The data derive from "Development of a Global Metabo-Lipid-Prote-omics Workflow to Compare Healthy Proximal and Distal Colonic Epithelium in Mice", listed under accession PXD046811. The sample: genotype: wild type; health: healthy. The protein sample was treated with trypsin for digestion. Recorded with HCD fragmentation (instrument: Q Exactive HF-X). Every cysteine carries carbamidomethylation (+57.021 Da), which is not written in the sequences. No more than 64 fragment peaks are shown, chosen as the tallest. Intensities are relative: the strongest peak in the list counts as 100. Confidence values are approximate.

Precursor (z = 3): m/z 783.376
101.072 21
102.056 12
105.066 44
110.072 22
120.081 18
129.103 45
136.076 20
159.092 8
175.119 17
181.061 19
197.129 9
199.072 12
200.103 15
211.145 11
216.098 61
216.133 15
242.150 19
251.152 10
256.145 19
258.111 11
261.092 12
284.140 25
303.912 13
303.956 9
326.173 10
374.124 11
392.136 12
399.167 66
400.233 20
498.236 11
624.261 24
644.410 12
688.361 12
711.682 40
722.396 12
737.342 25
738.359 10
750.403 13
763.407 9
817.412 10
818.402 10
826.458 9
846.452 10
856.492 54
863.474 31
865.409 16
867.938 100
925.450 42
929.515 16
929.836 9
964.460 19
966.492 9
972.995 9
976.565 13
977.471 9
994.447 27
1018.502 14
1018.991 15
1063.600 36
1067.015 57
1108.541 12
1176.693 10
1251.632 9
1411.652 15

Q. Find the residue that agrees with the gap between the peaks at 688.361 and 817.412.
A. The distance between the peaks is 129.051, which fits the residue mass of glutamate (E), 129.043.

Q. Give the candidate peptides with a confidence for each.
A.
1. SQPWDPLICSSIFECKPQR, probability 0.99

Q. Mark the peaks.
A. imm(Q) = 101.072 | imm(E) = 102.056 | imm(F) = 120.081 | imm(W) = 159.092 | y1 = 175.119 | b2-NH3 = 199.072 | b2 = 216.098 | internal-DPL = 326.173 | internal-PWD = 399.167 | y3 = 400.233 | y5 = 688.361 | y17^3 = 711.682 | y6 = 817.412 | y14^2 = 867.938 | y15^2 = 925.450 | y7 = 964.460 | y16^2 = 1018.502 | y17^2 = 1067.015 | y10 = 1251.632 | y11 = 1411.652
Probably mixed in: LHDEEIQELQAQIQEQHVQIDVDVSKPDLTAALR [z=5] - b2 = 251.152 | b5 = 624.261 | y6 = 644.410 | y8 = 856.492 | b7 = 865.409 | b8 = 994.447